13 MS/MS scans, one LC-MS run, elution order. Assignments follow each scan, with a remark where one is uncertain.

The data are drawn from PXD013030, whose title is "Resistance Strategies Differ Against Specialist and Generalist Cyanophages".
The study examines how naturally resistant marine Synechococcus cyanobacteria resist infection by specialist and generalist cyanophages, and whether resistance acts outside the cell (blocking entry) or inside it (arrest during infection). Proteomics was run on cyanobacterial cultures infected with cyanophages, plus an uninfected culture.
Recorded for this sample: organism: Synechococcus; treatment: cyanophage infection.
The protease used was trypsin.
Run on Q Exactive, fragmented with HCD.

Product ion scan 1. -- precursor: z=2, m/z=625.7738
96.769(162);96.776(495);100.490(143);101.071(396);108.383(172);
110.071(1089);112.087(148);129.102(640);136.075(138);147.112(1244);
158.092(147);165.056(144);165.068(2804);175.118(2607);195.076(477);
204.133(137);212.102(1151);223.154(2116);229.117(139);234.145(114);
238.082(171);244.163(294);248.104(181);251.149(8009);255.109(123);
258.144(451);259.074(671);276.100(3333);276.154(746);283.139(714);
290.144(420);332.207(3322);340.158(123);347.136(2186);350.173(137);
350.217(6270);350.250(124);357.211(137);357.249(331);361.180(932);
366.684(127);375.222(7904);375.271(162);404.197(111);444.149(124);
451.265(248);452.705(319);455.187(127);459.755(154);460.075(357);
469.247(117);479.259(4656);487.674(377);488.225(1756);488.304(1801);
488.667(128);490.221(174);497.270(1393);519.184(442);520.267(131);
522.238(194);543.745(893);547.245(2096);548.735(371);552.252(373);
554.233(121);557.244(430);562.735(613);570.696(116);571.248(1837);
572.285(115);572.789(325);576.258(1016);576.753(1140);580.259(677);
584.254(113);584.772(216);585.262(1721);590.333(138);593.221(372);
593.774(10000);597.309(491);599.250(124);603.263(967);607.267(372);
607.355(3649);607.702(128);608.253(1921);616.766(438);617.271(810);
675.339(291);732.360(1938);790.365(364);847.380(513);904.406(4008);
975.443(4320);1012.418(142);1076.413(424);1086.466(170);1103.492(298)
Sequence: M[Oxidation]QAGDK[Carbamidomethyl]GEADR
Confidence in the match: fair
Other candidates: nothing close
Marked peaks:
175.118 y(1)
290.144 y(2)
361.180 y(3)
490.221 y(4)
547.245 y(5)
732.360 y(6)
366.684 y(6)^2
847.380 y(7)
904.406 y(8)
452.705 y(8)^2
975.443 y(9)
488.225 y(9)^2
1103.492 y(10)
552.252 y(10)^2
276.100 b(2)
347.136 b(3)
519.184 b(5)
1076.413 b(10)
158.092 y(1)-17
1086.466 y(10)-17
543.745 y(10)-17^2
212.102 b(2)-64
259.074 b(2)-17
283.139 b(3)-64
340.158 b(4)-64
455.187 b(5)-64
248.104 a(2)
593.774 precursor-64^2
616.766 precursor-18^2
101.071 imm. Q
112.087 imm. R-17

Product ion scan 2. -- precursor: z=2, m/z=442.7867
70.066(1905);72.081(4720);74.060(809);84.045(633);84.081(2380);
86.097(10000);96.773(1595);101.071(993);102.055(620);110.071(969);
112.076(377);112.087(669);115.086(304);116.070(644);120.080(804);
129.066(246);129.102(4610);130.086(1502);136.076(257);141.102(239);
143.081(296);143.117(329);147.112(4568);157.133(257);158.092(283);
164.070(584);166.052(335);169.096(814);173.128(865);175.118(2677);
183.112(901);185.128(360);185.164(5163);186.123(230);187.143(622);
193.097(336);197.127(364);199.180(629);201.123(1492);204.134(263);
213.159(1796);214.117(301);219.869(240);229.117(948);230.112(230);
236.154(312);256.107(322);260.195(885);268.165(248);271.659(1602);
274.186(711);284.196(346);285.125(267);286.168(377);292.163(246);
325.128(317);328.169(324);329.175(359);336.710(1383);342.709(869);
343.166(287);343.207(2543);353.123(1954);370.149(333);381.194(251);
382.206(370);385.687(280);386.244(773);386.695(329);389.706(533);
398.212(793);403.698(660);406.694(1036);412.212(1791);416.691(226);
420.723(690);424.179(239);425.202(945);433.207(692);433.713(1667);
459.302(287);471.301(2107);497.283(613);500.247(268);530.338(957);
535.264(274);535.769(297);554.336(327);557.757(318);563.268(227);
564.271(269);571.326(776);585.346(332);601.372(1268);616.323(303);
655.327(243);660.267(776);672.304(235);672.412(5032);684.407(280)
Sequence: LVAAAK[Carbamidomethyl]VR
Confidence in the match: good
Other candidates: nothing close
Precursor mass error: -1.7 ppm
Residues the ladder does not order: none
Marked peaks:
175.118 y(1)
274.186 y(2)
459.302 y(3)
530.338 y(4)
601.372 y(5)
672.412 y(6)
336.710 y(6)^2
386.244 y(7)^2
213.159 b(2)
284.196 b(3)
158.092 y(1)-17
185.164 a(2)
214.117 internal-AAA
72.081 imm. V
86.097 imm. L/I
112.087 imm. R-17

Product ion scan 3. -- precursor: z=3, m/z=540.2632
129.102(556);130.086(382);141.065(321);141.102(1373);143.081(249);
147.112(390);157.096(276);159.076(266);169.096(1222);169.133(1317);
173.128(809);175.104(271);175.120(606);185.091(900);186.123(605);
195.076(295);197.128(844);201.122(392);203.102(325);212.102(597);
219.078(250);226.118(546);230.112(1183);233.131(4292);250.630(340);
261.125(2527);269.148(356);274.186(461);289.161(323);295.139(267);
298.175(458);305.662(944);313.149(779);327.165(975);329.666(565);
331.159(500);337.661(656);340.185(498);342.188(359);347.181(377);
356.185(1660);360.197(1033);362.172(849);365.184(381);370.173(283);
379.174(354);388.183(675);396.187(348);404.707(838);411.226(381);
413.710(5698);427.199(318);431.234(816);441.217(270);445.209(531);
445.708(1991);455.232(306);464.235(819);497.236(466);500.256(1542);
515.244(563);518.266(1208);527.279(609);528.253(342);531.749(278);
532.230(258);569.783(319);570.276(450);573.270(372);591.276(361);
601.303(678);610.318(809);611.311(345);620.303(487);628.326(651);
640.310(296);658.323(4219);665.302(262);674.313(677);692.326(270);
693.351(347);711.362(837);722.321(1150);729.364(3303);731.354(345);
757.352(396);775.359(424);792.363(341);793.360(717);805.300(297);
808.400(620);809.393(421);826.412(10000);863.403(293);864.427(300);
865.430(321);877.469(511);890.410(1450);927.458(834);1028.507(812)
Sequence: unassigned

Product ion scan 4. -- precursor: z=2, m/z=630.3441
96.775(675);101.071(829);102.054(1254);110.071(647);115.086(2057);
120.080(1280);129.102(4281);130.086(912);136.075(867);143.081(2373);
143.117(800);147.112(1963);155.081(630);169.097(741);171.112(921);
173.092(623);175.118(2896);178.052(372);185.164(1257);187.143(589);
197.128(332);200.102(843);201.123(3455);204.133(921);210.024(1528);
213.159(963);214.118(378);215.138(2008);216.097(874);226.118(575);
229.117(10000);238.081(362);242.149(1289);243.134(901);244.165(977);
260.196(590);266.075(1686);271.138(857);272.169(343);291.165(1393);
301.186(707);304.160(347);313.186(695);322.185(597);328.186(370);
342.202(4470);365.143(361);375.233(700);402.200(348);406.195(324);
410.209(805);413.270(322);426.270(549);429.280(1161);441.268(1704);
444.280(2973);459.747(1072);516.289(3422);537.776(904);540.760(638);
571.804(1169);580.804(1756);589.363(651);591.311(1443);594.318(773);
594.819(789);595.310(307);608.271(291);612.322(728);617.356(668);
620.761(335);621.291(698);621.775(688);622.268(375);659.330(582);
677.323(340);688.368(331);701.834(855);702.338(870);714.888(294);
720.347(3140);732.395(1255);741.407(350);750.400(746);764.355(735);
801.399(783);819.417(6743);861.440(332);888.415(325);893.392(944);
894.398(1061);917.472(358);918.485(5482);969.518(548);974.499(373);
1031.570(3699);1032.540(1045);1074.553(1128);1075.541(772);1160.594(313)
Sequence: VEIVVEK[Carbamidomethyl]DGSK
Confidence in the match: fair
Other candidates: nothing close
Marked peaks:
147.112 y(1)
291.165 y(3)
406.195 y(4)
591.311 y(5)
720.347 y(6)
819.417 y(7)
410.209 y(7)^2
918.485 y(8)
459.747 y(8)^2
1031.570 y(9)
516.289 y(9)^2
1160.594 y(10)
580.804 y(10)^2
229.117 b(2)
342.202 b(3)
441.268 b(4)
969.518 b(8)
129.102 y(1)-18
130.086 y(1)-17
702.338 y(6)-18
801.399 y(7)-18
571.804 y(10)-18^2
201.123 a(2)
185.164 internal-IV-28
213.159 internal-IV
215.138 internal-EI-28
243.134 internal-EI
328.186 internal-VVE
102.054 imm. E

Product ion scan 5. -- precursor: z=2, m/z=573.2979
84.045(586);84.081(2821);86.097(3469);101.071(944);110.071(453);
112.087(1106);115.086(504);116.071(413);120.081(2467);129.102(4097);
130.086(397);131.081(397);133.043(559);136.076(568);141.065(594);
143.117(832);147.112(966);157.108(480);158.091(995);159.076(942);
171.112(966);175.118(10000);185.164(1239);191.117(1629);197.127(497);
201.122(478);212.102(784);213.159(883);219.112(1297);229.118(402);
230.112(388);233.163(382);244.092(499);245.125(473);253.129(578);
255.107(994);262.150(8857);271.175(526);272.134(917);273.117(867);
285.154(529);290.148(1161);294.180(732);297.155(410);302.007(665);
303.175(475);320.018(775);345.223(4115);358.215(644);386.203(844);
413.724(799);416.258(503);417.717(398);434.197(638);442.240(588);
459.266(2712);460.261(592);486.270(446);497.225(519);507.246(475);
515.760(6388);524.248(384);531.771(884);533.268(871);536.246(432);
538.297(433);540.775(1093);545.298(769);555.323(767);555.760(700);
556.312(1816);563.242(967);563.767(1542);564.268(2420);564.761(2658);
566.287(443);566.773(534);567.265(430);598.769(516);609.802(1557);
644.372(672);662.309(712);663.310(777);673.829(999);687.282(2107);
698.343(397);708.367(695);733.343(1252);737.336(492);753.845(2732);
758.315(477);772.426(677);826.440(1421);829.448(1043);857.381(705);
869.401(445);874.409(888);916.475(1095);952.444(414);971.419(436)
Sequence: GTASGGAVEGIAR
Confidence in the match: firm
Other candidates: nothing close
Precursor mass error: -2.1 ppm
Residues the ladder does not order: G1-T2, G6-A7, G10-A12
Marked peaks:
175.118 y(1)
416.258 y(4)
545.298 y(5)
644.372 y(6)
772.426 y(8)
829.448 y(9)
916.475 y(10)
159.076 b(2)
230.112 b(3)
157.108 y(1)-18
158.091 y(1)-17
141.065 b(2)-18
212.102 b(3)-18
131.081 a(2)
84.045 imm. E-18
86.097 imm. L/I
112.087 imm. R-17

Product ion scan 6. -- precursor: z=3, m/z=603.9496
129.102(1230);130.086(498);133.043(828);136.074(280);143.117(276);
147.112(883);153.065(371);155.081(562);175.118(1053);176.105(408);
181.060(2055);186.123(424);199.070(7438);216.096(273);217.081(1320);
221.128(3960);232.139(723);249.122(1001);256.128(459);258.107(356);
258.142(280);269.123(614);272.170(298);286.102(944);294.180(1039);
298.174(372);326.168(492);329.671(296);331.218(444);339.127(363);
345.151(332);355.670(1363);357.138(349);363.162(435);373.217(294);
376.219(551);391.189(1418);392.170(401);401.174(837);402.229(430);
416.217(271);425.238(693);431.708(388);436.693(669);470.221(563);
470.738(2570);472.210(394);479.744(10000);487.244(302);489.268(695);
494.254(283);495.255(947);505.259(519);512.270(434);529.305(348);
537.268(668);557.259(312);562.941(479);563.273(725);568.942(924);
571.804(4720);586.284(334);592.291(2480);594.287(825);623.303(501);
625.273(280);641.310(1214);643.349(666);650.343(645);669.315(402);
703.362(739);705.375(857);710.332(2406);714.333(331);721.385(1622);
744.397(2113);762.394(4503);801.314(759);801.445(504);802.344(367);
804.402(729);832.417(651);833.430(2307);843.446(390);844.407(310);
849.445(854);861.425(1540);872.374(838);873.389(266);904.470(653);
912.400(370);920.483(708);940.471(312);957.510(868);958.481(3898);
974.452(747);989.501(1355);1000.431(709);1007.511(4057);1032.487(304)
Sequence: AC[Carbamidomethyl]APRDMSAQALNEFK at M+1
Confidence in the match: good
Other candidates: nothing close
Residues the ladder does not order: A1-M7, N13-E14
Marked peaks:
147.112 y(1)
294.180 y(2)
537.268 y(4)
650.343 y(5)
721.385 y(6)
849.445 y(7)
920.483 y(8)
1007.511 y(9)
129.102 y(1)-18
130.086 y(1)-17
832.417 y(7)-17
416.217 y(7)-18^2
989.501 y(9)-18
495.255 y(9)-18^2
133.043 imm. C(cam)

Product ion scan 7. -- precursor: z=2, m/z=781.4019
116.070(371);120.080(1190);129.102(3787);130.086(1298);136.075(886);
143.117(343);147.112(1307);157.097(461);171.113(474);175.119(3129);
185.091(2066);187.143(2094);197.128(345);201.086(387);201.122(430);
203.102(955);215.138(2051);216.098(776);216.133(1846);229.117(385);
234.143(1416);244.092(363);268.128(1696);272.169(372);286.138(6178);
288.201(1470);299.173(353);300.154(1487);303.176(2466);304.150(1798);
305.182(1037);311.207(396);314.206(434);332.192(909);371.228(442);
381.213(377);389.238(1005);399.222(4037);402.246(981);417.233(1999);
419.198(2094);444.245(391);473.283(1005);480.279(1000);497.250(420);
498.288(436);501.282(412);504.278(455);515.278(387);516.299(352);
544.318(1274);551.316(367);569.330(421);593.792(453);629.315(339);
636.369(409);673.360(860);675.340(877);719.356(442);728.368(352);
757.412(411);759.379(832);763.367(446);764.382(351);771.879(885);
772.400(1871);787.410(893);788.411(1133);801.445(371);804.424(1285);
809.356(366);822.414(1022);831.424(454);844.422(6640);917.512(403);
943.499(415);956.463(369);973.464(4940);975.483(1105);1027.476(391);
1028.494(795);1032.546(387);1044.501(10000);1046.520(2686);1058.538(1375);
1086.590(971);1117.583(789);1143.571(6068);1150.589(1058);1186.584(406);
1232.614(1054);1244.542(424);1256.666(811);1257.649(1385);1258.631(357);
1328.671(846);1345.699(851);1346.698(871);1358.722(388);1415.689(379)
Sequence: unknown

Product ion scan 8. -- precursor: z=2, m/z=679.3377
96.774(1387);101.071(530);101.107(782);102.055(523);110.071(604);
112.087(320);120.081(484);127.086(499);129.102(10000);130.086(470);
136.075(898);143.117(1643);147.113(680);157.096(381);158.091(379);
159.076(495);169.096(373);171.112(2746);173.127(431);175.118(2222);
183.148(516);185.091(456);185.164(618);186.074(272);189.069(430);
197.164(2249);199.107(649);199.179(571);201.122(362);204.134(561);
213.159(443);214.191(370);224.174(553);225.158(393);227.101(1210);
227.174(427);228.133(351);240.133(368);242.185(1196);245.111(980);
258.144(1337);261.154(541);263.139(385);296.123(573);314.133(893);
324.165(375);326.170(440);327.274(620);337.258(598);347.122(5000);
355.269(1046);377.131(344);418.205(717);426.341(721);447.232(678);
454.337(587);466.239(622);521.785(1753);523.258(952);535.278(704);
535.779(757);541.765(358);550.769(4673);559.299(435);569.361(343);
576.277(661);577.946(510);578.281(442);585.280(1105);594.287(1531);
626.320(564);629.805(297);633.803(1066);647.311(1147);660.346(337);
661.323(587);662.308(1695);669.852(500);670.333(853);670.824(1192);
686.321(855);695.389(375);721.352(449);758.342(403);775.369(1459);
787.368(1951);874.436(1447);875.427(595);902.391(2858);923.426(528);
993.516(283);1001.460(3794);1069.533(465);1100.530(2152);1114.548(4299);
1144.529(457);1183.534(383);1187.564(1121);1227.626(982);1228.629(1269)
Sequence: not identified

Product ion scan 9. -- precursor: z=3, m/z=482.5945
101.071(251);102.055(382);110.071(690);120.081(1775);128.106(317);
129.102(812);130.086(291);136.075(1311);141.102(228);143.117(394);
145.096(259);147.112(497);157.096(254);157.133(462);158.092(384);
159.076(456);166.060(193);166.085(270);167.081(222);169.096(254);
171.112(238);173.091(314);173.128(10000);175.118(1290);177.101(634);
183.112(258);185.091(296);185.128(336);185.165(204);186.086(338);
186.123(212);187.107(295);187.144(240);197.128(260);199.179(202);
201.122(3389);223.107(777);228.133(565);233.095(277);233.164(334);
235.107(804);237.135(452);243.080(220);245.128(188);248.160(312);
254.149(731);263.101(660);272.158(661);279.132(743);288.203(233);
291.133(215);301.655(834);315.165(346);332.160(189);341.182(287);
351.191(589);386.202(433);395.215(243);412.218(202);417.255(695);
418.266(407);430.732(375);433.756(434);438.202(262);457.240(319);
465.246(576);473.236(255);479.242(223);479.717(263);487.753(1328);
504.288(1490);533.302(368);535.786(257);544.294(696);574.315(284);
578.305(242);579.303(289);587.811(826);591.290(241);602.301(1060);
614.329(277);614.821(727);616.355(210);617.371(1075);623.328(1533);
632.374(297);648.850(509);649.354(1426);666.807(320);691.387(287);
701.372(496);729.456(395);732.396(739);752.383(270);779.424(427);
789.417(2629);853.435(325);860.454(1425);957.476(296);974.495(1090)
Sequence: SLASLNAGDLSGK[Carbamidomethyl]R
Confidence in the match: fair
Other candidates: nothing close
Marked peaks:
175.118 y(1)
417.255 y(3)
504.288 y(4)
617.371 y(5)
732.396 y(6)
789.417 y(7)
395.215 y(7)^2
860.454 y(8)
430.732 y(8)^2
974.495 y(9)
487.753 y(9)^2
544.294 y(10)^2
587.811 y(11)^2
623.328 y(12)^2
201.122 b(2)
272.158 b(3)
158.092 y(1)-17
957.476 y(9)-17
479.242 y(9)-17^2
535.786 y(10)-17^2
579.303 y(11)-17^2
614.329 y(12)-18^2
614.821 y(12)-17^2
183.112 b(2)-18
254.149 b(3)-18
341.182 b(4)-18
173.128 a(2)
157.133 internal-LA-28
159.076 internal-AS
185.128 internal-LA
186.086 internal-NA
228.133 internal-LN
315.165 internal-SLN
386.202 internal-ASLN

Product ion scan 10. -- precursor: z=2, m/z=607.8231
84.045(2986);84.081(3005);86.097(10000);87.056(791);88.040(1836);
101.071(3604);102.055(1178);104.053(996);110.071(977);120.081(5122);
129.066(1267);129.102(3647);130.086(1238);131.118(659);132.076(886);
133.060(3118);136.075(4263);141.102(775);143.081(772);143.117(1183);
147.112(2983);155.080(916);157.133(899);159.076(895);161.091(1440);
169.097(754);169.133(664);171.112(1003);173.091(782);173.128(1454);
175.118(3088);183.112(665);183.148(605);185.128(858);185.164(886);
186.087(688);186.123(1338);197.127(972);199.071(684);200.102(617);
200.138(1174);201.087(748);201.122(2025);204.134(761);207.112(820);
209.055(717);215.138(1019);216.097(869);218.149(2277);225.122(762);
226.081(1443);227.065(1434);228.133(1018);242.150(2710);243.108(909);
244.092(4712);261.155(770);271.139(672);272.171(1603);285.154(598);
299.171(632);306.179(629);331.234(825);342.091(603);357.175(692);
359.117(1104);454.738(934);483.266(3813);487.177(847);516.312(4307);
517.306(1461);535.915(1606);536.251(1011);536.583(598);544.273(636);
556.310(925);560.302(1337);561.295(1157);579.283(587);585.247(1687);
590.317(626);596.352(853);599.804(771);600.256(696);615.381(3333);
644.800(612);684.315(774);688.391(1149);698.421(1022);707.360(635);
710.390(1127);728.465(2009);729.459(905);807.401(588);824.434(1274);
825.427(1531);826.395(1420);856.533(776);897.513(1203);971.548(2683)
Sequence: N[Deamidated]QDQLVGQIAK
Confidence in the match: good
Other candidates: NQ[Deamidated]DQLVGQIAK [speculative]
Precursor mass error: +1.1 ppm
Residues the ladder does not order: N1-Q2, G7-Q8
Marked peaks, taking the likeliest candidate:
147.112 y(1)
218.149 y(2)
331.234 y(3)
516.312 y(5)
615.381 y(6)
728.465 y(7)
971.548 y(9)
244.092 b(2)
359.117 b(3)
487.177 b(4)
600.256 b(5)
129.102 y(1)-18
130.086 y(1)-17
200.138 y(2)-18
201.122 y(2)-17
226.081 b(2)-18
227.065 b(2)-17
342.091 b(3)-17
88.040 a(1)
216.097 a(2)
285.154 internal-VGQ
299.171 internal-GQI
357.175 internal-DQL
84.045 imm. Q-17
84.081 imm. K-17
86.097 imm. L/I
101.071 imm. Q

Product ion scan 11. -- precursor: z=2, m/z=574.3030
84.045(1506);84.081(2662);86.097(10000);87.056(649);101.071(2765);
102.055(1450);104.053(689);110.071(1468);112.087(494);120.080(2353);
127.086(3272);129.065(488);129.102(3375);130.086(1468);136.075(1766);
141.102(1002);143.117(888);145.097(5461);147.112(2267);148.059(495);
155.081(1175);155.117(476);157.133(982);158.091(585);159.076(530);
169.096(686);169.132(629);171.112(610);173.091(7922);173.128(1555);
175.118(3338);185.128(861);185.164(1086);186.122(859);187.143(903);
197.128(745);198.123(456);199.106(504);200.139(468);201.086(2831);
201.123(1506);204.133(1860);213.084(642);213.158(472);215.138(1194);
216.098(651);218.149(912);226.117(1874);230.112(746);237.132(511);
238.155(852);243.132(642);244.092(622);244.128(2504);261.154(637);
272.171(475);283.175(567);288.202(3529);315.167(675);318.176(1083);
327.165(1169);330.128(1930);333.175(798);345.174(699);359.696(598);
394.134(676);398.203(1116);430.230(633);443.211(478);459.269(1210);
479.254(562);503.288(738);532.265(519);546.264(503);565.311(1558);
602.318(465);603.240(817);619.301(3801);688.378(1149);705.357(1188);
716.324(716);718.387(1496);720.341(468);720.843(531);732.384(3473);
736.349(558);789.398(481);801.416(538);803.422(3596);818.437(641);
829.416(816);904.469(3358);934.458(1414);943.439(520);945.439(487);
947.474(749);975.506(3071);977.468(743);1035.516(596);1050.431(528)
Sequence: TAATALSEDLR
Confidence in the match: firm
Other candidates: nothing close
Precursor mass error: +2.9 ppm
Residues the ladder does not order: T1-A2, E8-D9
Marked peaks:
175.118 y(1)
288.202 y(2)
532.265 y(4)
619.301 y(5)
732.384 y(6)
803.422 y(7)
904.469 y(8)
975.506 y(9)
173.091 b(2)
244.128 b(3)
345.174 b(4)
158.091 y(1)-17
479.254 y(9)-18^2
155.081 b(2)-18
226.117 b(3)-18
327.165 b(4)-18
398.203 b(5)-18
145.097 a(2)
157.133 internal-AL-28
173.128 internal-LS-28
185.128 internal-AL
201.123 internal-LS
315.167 internal-AATA
84.045 imm. E-18
86.097 imm. L/I
102.055 imm. E
112.087 imm. R-17

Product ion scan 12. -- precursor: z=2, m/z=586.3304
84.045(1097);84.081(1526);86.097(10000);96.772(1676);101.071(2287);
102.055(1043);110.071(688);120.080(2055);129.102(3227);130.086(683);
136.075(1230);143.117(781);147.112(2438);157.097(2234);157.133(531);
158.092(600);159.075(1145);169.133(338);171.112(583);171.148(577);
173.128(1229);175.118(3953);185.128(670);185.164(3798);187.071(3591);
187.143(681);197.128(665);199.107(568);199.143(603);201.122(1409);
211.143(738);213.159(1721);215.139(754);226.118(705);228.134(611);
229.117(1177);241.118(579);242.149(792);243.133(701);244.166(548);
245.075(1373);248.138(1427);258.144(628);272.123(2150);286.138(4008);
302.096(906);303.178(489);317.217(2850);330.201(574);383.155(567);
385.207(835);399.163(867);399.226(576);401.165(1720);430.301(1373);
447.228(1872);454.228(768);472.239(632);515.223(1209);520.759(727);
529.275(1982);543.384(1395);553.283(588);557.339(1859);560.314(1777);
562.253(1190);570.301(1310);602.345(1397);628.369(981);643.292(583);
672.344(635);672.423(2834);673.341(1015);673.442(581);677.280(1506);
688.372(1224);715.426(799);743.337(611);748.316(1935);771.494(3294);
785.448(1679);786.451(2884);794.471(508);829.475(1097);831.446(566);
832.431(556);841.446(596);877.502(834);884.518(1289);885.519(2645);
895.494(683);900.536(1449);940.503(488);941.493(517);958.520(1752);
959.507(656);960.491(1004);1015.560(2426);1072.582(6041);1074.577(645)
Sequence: VLEN[Deamidated]LGVDLAK
Confidence in the match: speculative
Other candidates: VLENLGVDLAK at M+1 [speculative]
Marked peaks, taking the likeliest candidate:
147.112 y(1)
602.345 y(6)
715.426 y(7)
959.507 y(9)
1072.582 y(10)
213.159 b(2)
570.301 b(5)
129.102 y(1)-18
130.086 y(1)-17
201.122 y(2)-17
941.493 y(9)-18
553.283 b(5)-17
185.164 a(2)
272.123 internal-GVD
286.138 internal-N[Deamidated]LG
385.207 internal-N[Deamidated]LGV
84.045 imm. E-18
84.081 imm. K-17
86.097 imm. L/I
102.055 imm. E

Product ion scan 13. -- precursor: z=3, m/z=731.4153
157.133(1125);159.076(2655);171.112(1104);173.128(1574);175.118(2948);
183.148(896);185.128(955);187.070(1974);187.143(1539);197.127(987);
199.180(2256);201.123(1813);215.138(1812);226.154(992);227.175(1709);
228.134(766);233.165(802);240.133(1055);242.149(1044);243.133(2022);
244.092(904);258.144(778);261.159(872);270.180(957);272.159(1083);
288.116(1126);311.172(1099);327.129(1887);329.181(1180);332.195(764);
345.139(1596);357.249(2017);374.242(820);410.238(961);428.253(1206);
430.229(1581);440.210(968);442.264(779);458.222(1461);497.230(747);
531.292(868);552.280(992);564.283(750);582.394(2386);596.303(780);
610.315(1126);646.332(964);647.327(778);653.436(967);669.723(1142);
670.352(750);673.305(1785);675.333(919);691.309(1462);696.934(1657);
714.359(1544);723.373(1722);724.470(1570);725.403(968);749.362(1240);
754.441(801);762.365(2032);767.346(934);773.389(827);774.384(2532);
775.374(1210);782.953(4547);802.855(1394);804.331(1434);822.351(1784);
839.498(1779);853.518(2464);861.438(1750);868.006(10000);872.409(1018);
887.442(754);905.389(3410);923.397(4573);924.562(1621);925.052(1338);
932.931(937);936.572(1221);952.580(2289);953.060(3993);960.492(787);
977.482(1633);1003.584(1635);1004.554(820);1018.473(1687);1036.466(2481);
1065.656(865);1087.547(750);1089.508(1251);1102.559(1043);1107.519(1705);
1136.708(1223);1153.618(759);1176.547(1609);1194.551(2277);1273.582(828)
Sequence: unidentified